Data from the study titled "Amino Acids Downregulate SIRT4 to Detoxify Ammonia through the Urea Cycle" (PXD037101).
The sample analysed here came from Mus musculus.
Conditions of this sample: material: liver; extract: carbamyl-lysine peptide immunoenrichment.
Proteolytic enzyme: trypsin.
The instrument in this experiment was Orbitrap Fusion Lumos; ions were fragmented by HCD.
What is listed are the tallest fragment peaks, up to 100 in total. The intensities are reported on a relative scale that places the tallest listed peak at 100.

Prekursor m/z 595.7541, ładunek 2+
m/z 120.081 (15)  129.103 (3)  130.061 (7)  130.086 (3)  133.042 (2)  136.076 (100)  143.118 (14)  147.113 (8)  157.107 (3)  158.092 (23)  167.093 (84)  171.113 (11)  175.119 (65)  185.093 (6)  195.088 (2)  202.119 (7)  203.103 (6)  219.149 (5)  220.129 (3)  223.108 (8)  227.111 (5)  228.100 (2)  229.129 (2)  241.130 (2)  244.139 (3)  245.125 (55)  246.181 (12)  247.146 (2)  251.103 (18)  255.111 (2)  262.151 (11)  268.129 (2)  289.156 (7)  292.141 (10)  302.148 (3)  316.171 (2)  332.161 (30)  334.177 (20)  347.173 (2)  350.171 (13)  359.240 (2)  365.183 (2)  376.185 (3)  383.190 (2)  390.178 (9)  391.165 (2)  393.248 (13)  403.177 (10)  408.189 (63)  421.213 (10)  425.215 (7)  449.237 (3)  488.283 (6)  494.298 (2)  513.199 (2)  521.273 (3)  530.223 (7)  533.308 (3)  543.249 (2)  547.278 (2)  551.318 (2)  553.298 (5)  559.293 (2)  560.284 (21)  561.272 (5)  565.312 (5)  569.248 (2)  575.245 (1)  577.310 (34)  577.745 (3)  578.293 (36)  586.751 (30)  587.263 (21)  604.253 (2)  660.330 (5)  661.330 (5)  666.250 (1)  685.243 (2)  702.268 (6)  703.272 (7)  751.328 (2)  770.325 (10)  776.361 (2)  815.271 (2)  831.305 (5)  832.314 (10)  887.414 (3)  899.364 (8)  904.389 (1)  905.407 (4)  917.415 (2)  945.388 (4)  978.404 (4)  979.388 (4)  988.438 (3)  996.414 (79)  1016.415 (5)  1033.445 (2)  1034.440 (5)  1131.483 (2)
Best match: (cam)-HPESNFC(cam)SR, probability 65%; H(cam)PESNFC(cam)SR, probability 20%
These differ only in where the modification sits.
Source protein: Alcohol dehydrogenase 1 (Adh1, P00329)
Organism: Mus musculus
Peak labels (first sequence): 120.081 (imm. F) | 133.042 (imm. C(cam)) | 157.107 (y1-H2O) | 158.092 (y1-NH3) | 167.093 (a1) | 175.119 (y1) | 195.088 (b1) | 244.139 (y2-H2O) | 245.125 (y2-NH3) | 262.151 (y2) | 292.141 (b2) | 403.177 (b3-H2O) | 569.248 (y4) | 575.245 (int PESNF) | 586.751 (prec-H2O(2+)) | 604.253 (b5-H2O) | 751.328 (b6-H2O) | 770.325 (y6) | 899.364 (y7) | 978.404 (y8-H2O) | 979.388 (y8-NH3) | 996.414 (y8)